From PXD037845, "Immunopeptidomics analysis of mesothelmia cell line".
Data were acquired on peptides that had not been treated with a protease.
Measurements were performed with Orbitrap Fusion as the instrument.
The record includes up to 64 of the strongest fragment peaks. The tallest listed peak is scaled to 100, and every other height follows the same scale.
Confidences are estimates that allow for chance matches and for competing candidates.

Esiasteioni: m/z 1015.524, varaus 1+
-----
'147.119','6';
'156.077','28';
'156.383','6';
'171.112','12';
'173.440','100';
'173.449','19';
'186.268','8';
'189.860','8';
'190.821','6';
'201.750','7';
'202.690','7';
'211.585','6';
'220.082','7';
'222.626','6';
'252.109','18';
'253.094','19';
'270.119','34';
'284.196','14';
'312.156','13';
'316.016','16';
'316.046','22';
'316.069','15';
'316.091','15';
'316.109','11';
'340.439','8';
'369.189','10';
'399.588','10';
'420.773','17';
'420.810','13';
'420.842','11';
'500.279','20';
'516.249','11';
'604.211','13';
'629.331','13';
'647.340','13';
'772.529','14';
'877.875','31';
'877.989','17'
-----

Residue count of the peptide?
Residue count: 9.

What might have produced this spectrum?
AVIESFVNH, very strong, 99%

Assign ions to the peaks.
{"y_1": 156.077, "b_2": 171.112, "y_2-H2O": 252.109, "y_2": 270.119, "b_3": 284.196, "y_3": 369.189, "y_4": 516.249, "b_6-H2O": 629.331, "b_6": 647.340}

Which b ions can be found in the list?
b2, b3 and b6.

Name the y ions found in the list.
y1, y2, y3 and y4.

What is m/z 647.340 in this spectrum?
At m/z 647.340 the ion is b_6, which denotes the first 6 residues (AVIESF), charge 1+.

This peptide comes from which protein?
Midnolin (MIDN, Q504T8), residues 267 to 275.